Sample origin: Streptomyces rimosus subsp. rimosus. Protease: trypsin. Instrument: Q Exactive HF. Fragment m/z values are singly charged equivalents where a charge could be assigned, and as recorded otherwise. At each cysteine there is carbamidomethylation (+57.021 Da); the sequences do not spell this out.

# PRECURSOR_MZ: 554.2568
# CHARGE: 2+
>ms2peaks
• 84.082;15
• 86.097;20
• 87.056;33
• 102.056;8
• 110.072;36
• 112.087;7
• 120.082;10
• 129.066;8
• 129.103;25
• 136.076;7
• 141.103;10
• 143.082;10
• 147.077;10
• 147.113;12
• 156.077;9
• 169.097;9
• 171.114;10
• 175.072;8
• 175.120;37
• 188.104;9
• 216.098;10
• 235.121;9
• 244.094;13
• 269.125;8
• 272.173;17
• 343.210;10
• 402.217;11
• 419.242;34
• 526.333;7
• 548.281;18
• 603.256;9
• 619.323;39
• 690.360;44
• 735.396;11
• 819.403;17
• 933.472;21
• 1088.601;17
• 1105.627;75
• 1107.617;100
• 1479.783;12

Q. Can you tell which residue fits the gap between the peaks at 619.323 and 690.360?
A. Difference 71.037, in line with alanine (A) (residue mass 71.037).

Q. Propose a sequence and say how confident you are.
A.
- SSNEAAEPFR (secure)

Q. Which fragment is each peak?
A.
m/z 175.120: y1
m/z 419.242: y3
m/z 548.281: y4
m/z 619.323: y5
m/z 690.360: y6
m/z 819.403: y7
m/z 175.072: b2
m/z 402.217: y3-NH3
m/z 147.077: a2
m/z 87.056: immonium N
m/z 102.056: immonium E
m/z 112.087: immonium R-NH3
m/z 120.082: immonium F

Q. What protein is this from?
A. N5-carboxyaminoimidazole ribonucleotide synthase (purK, A0ABY3Z505), residues 160 to 169.